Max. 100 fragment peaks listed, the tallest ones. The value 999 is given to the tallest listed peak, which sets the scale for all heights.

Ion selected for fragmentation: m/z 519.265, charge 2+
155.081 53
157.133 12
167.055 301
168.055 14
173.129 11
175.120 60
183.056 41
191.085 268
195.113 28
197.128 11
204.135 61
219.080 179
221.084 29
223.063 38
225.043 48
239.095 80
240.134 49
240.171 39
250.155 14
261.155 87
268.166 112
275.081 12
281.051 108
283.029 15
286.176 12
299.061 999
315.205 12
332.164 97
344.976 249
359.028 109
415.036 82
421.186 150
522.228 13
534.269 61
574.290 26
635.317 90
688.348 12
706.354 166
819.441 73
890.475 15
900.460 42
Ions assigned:
204.135,y2
261.155,y3
421.186,y4
534.269,y5
635.317,y6
706.354,y7
819.441,y8
890.475,y9
219.080,b2
332.164,b3
688.348,y7-H2O
155.081,b2-CH4SO
268.166,b3-CH4SO
191.085,a2
275.081,int. C[Carbamidomethyl]GG
286.176,int. LAT
Ranked matches:
- M[Oxidation]ALATLC[Carbamidomethyl]GGK	good, 90%
PTMs: oxidation on M1 and carbamidomethylation on C7
Formula: C42H76N12O14S2
Calculated mass: 1036.5045 Da
Explained intensity: 37%
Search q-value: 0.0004

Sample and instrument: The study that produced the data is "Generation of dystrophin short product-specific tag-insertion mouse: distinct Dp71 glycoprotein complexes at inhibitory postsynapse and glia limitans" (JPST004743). This one is from Mus musculus. Digestion: trypsin. Note that the data were acquired on Q Exactive with HCD fragmentation.